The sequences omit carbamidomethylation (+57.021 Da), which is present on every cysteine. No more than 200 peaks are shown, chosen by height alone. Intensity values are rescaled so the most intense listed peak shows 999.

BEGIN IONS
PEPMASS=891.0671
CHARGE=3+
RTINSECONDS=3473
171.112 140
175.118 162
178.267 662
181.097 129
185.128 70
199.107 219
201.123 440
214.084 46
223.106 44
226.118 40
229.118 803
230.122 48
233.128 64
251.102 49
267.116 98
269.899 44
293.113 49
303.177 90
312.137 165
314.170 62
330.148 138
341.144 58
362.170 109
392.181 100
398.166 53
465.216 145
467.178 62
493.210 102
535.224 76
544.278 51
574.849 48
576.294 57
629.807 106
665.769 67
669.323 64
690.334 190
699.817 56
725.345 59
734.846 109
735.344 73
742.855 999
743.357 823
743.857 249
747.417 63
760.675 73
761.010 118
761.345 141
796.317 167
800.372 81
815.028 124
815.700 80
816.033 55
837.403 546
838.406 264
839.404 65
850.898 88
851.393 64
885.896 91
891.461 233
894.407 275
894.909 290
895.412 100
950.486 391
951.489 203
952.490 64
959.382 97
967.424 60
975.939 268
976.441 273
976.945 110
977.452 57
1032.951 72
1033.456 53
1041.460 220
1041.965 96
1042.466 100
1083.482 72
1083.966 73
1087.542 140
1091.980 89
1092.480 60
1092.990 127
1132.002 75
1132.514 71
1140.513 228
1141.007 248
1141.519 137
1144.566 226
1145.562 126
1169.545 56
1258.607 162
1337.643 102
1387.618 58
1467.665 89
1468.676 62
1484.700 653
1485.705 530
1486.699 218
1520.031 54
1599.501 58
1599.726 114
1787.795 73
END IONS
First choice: VEYPTMYSTDPENGHIFNCIQR
ID confidence: almost certain
Error: -1.8 ppm | Matched intensity: 81% | Cleavages seen: 18 of 21 | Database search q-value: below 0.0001 | Residues the ladder does not order: V1-E2, P11-E12, C19-I20
Ion assignments:
175.12  y1
303.18  y2
576.29  y4
690.33  y5
837.40  y6
950.49  y7
1087.54  y8
544.28  y8++
1144.57  y9
1258.61  y10
629.81  y10++
1484.70  y12
742.86  y12++
1599.73  y13
800.37  y13++
850.90  y14++
1787.80  y15
894.41  y15++
975.94  y16++
1041.46  y17++
1091.98  y18++
1140.51  y19++
760.68  y19+++
815.03  y20+++
229.12  b2
392.18  b3
1467.67  y12-NH3
885.90  y15-NH3++
967.42  y16-NH3++
1032.95  y17-NH3++
1132.00  y19-NH3++
201.12  a2
171.11  internal PT-CO
181.10  internal PT-H2O
199.11  internal PT
223.11  internal YS-CO
251.10  internal YS
293.11  internal EY
312.14  internal PTM-H2O
330.15  internal PTM
341.14  internal PEN
362.17  internal YPT
398.17  internal PENG
467.18  internal YSTD
493.21  internal YPTM
535.22  internal PENGH
230.12  b2 13C
743.36  y12++ 13C
743.86  y12++ 13C2
761.01  y19+++ 13C
761.35  y19+++ 13C2
838.41  y6 13C
839.40  y6 13C2
851.39  y14++ 13C
894.91  y15++ 13C
895.41  y15++ 13C2
951.49  y7 13C
952.49  y7 13C2
976.44  y16++ 13C
976.95  y16++ 13C2
977.45  y16++ 13C3
1033.46  y17-NH3++ 13C
1041.97  y17++ 13C
1042.47  y17++ 13C2
1092.48  y18++ 13C
1092.99  y18++ 13C2
1141.01  y19++ 13C
1145.56  y9 13C
1468.68  y12-NH3 13C
1485.71  y12 13C
1486.70  y12 13C2

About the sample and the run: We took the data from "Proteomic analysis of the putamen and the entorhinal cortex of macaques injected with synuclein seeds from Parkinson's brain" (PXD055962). Sample details: organism: Papio (baboon). Peptides were generated by digestion with trypsin. MS2 spectra: HCD, acquired on Orbitrap Fusion Lumos.